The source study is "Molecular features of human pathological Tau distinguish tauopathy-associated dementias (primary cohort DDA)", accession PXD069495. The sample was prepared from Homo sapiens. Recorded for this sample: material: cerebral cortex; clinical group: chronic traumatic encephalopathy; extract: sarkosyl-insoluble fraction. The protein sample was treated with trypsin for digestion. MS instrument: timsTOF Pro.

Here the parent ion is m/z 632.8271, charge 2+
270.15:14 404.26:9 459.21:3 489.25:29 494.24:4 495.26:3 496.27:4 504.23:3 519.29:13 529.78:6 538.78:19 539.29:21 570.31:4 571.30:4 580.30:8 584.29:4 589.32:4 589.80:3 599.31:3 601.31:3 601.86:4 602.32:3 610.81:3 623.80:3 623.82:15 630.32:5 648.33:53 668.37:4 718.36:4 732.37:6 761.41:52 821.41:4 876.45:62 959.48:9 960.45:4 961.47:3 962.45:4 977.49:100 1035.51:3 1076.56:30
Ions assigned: 977.49 y8 | 876.45 y7 | 648.33 y5 | 761.41 y6 | 1076.56 y9 | 489.25 y8^2+ | 539.29 y9^2+ 13C | 538.78 y9^2+ | 623.82 precursor-H2O^2+ | 270.15 b3-H2O | 519.29 y4 | 959.48 y8-H2O | 404.26 y3 | 580.30 y10-H2O^2+ | 529.78 y9-H2O^2+ | 630.32 y5-H2O | 589.32 y10^2+ | 960.45 y8-NH3 | 962.45 b9 | 504.23 b5 | 459.21 internal TDLE | 599.31 b6-H2O
Candidate: STVTDLEDTKR (0.99)
Monoisotopic mass: 1263.6307 Da
Error: +7.1 ppm
Explained intensity: 87%
Cleavages seen: 9 of 10
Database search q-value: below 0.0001
Source protein: AP-2 complex subunit alpha-2 (AP2A2, O94973)
Location: 622-632
Organism: Homo sapiens
Neutral mass: 1263.640 Da
Order not fixed by the main ion series: K10-R11